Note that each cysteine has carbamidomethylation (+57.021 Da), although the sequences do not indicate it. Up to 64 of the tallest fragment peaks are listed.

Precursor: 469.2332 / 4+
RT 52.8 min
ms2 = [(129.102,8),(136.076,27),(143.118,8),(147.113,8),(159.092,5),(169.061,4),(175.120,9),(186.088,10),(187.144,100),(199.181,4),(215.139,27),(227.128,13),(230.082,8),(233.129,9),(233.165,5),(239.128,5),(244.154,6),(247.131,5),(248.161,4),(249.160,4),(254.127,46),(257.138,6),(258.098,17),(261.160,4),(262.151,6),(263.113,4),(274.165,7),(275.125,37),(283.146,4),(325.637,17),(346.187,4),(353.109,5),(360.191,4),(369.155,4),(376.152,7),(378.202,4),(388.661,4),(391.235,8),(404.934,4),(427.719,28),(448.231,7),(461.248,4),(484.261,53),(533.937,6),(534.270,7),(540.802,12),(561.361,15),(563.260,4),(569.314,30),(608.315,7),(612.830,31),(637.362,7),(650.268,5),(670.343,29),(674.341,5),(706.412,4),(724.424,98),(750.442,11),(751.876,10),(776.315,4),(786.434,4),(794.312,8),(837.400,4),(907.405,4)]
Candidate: HHPYDSGIIYCLSRR
Confidence in the match: 99%
Explained intensity: 40%; Protein: RecQ-like DNA helicase BLM (BLM, P54132); Position in protein: 885-899; Species: Homo sapiens; Stretches of unproven order: C11-R14
Annotation: Y immonium 136.076; y1 175.120; a2 247.131; b2 275.125; b5(2+) 325.637; y5(2+) 346.187; b6(2+) 369.155; PYD internal 376.152; b7-H2O(2+) 388.661; y6(2+) 427.719; y7(2+) 484.261; y13(3+) 533.937; y13(3+) iso1 534.270; y8(2+) 540.802; y9(2+) 569.314; y10(2+) 612.830; b5 650.268; y11(2+) 670.343; y5-NH3 674.341; y12(2+) 751.876; b7-H2O 776.315; y6-NH3 837.400; b8 907.405

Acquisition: Material from Homo sapiens was analysed. Proteins were digested with trypsin. MS2 fragmentation method: HCD.